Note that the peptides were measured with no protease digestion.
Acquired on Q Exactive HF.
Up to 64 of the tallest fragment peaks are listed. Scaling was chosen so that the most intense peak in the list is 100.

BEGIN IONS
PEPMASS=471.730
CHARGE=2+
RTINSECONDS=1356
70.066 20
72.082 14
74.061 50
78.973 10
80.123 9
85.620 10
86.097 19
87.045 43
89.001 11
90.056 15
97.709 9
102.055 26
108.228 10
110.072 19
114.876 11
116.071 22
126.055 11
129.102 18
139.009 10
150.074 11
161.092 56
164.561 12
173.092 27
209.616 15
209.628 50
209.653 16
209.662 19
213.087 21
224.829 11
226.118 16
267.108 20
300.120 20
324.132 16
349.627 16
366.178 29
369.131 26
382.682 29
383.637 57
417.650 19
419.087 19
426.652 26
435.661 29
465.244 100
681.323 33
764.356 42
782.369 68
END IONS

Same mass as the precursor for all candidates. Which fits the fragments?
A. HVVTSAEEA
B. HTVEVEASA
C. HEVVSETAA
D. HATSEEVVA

C

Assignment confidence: near certain, 99%
Explained peaks: imm. V = 72.082; imm. T = 74.061; y1 = 90.056; imm. E = 102.055; imm. H = 110.072; y2 = 161.092; b2 = 267.108; b3 = 366.178; b7-H2O++ = 382.682; b4 = 465.244; b6 = 681.323; b7-H2O = 764.356; b7 = 782.369